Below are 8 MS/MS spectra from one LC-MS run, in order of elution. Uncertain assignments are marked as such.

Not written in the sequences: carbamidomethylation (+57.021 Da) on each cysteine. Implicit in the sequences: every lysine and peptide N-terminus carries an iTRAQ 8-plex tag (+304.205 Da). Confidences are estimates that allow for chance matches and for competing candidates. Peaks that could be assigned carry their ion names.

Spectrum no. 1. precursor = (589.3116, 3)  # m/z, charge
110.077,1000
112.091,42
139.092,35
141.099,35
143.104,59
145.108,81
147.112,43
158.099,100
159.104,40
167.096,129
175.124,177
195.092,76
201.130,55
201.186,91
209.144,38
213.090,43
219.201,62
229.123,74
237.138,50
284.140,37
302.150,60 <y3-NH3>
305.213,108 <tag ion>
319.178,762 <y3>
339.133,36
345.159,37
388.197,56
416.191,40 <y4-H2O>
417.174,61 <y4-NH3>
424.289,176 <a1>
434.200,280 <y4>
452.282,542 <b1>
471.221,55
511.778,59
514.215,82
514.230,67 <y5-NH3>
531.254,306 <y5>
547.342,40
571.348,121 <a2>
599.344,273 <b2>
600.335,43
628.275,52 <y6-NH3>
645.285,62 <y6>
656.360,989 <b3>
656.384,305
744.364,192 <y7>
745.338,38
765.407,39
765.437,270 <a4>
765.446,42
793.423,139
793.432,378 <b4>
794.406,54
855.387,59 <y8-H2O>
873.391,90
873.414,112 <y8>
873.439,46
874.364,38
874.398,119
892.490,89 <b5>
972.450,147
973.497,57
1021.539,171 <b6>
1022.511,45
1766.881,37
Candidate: FFGHVEVNPN(deam)GSR picked at isotope +1
Certainty: 0.90
PTMs: deamidation on N10 | Formula: C72[13C]7H117N22[15N]O23 | Measured neutral mass: 1764.913 Da (M+1 peak)

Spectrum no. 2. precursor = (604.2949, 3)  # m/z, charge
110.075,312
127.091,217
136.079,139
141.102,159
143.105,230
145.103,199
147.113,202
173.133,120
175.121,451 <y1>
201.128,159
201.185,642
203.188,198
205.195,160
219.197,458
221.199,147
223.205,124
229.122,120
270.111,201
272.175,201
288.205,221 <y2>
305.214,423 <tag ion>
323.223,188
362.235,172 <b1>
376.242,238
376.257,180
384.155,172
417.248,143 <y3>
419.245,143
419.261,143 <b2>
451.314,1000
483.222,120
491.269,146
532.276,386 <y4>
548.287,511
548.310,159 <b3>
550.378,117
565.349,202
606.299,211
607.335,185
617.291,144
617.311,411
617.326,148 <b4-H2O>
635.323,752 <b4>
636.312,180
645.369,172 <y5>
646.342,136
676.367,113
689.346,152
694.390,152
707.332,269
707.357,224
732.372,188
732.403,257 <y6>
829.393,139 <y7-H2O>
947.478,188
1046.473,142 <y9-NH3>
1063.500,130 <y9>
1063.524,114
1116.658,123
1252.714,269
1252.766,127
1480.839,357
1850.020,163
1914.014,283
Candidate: GGESIDTN(deam)SLDELR
Certainty: 0.70
Also possible: GGESIDTNSLDELR picked at isotope +1 0.10; another sequence or form 0.20
Measured neutral mass: 1809.863 Da

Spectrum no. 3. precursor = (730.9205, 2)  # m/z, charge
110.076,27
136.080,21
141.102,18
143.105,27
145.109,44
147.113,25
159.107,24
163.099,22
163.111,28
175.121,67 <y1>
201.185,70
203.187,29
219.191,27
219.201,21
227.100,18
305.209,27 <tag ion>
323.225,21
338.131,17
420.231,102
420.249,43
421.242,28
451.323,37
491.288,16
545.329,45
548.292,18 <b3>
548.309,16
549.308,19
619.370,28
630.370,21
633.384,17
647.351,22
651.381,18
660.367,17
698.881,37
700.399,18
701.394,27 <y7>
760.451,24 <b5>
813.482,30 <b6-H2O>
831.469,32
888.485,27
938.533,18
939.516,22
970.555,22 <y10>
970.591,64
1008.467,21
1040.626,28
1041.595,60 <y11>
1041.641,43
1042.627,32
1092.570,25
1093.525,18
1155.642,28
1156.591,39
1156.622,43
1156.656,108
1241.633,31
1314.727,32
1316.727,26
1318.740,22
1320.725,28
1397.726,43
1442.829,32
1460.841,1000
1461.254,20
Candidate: DAGVIAGLN(deam)VAR
Certainty: 0.45
Also possible: DAGVIAGLNVAR picked at isotope +1 0.05; another sequence or form 0.50
Measured neutral mass: 1459.826 Da

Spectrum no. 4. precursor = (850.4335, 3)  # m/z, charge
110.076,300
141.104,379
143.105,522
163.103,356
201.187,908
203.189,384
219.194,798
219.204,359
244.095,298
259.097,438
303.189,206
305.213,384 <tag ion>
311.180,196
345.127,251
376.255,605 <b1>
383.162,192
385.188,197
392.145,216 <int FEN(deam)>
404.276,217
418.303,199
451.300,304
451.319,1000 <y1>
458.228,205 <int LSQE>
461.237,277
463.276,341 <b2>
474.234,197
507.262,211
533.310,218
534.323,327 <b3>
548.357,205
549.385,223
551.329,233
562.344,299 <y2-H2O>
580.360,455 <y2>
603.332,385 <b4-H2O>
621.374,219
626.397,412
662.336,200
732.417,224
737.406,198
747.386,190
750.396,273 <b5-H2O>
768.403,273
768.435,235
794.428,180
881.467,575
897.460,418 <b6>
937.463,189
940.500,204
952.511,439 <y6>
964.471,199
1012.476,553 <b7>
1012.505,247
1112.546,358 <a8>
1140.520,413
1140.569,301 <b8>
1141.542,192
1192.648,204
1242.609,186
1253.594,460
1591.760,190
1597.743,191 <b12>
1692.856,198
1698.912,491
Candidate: ASASFEN(deam)QLSQEASDVEK
Certainty: 0.90
Also possible: ASASFENQLSQEASDVEK picked at isotope +1 0.05
PTMs: deamidation on N7 | Formula: C94[13C]14H173N27[15N]2O41 | Precursor error: +1.3 ppm | Protein's organism: Arachis hypogaea | Measured neutral mass: 2548.279 Da

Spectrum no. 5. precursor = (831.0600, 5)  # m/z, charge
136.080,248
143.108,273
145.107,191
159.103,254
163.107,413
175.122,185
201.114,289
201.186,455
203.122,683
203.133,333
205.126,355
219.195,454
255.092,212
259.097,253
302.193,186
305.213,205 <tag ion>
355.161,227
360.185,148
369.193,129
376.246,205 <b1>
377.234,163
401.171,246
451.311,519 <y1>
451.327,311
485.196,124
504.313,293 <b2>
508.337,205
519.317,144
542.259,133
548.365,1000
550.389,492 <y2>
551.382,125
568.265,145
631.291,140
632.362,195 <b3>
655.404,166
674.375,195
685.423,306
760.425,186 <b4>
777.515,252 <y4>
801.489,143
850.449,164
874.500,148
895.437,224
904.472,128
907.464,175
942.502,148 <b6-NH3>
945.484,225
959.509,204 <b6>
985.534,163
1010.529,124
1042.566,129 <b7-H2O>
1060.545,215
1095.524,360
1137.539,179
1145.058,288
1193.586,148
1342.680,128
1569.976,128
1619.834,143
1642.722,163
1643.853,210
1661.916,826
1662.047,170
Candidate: AQQQAQTSNALVVQDQRPAN(deam)GAPPLSVGQLNLVK picked at isotope +1
Certainty: 0.35
Also possible: AQQQAQTSNALVVQDQRPANGAPPLSVGQLNLVK picked at isotope +2 0.10; AQQQAQTSN(deam)ALVVQDQRPANGAPPLSVGQLNLVK picked at isotope +1 0.05; another sequence or form 0.50
Measured neutral mass: 4150.264 Da (M+1 peak)

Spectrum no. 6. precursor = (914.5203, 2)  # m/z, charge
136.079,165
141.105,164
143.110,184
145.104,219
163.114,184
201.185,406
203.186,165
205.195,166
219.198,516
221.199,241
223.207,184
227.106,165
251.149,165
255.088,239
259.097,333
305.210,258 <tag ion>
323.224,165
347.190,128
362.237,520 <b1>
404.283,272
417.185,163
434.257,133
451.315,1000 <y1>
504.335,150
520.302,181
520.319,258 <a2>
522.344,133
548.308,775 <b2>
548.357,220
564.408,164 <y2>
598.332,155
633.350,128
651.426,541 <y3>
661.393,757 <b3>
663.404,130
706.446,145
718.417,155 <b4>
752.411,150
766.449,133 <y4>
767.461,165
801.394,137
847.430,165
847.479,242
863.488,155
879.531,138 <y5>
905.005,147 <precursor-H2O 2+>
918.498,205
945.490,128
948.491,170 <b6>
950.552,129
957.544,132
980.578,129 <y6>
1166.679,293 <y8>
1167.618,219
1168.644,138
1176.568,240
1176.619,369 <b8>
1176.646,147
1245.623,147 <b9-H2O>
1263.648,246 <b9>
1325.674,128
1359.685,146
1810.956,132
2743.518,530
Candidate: GWIGETIDSIK picked at isotope +1
Certainty: 0.99
PTMs: only the fixed ones | Formula: C69[13C]14H135N19[15N]2O24 | Protein's organism: Arachis hypogaea | Measured neutral mass: 1827.026 Da (M+1 peak)

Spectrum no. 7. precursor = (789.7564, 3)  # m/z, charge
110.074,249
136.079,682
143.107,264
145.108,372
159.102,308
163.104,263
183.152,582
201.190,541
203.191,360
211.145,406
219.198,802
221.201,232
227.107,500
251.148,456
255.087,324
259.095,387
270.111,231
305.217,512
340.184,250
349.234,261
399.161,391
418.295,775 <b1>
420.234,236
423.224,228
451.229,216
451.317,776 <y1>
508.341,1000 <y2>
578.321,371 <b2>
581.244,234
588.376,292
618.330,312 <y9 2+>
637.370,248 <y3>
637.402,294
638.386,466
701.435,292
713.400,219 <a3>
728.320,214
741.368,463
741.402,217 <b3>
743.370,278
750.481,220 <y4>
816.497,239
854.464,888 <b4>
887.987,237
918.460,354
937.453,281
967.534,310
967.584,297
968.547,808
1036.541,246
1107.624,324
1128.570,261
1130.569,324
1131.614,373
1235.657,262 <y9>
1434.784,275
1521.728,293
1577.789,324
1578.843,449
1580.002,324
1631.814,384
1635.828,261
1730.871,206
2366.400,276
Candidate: ICYILYPGDESIEGK picked at isotope +2
Certainty: 0.99
PTMs: only the fixed ones | Formula: C93[13C]14H169N23[15N]2O32S | Measured neutral mass: 2366.247 Da (M+2 peak)

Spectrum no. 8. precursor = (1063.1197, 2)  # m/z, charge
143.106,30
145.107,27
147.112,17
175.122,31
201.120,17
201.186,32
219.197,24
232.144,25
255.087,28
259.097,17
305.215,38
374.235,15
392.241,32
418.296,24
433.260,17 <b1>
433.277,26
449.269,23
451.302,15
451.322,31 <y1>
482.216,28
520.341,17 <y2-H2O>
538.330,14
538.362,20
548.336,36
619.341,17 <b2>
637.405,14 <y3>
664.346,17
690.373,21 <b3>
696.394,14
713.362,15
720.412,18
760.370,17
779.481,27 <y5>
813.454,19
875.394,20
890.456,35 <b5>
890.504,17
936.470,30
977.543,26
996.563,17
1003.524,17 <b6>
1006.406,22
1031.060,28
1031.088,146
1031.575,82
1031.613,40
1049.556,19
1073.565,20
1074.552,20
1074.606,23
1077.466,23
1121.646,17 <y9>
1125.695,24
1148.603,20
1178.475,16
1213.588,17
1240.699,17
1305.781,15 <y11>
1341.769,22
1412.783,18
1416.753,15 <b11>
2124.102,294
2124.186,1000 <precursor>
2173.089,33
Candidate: QWAEALAASIAAVSK picked at isotope +1
Certainty: 0.90
PTMs: only the fixed ones | Formula: C82[13C]14H158N24[15N]2O27 | Measured neutral mass: 2124.225 Da (M+1 peak)

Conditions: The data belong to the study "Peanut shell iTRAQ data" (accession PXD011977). The sample is from Arachis hypogaea. Recorded for this sample: run type: fraction series; material: shell; extract: high-pH reversed-phase peptide fraction; itraq channels: mixed treatment conditions. Digest: trypsin. Mass spectrometer used: TripleTOF 5600.